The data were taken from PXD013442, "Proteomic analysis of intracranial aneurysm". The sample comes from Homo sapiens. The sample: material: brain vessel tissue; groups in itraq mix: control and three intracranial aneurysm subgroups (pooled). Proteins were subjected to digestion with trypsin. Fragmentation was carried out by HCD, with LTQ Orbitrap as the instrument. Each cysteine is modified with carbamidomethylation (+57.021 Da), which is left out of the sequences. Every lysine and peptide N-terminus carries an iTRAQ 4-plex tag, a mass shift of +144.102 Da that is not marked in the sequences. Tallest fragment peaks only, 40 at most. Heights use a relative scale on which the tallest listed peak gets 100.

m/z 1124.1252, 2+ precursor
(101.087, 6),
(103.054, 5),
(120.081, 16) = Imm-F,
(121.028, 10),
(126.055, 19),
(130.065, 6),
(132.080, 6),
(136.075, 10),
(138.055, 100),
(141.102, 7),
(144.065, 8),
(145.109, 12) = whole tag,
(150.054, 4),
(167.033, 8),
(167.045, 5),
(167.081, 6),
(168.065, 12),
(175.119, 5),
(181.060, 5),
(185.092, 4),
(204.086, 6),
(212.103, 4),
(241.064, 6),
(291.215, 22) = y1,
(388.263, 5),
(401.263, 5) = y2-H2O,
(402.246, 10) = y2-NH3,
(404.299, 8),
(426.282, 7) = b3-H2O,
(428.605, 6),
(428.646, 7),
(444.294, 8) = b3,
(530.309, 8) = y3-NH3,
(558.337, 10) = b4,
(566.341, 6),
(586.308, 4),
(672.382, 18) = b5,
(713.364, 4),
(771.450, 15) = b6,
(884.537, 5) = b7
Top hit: ISVNNVLPVFDNLMQQK
Est. probability: 0.90
Modified residues: only the fixed ones
Molecular formula: C95[13C]6H167N25[15N]2O28S
Bond coverage: 6 of 16
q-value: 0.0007
Stretches of unproven order: I1-V3, P8-Q16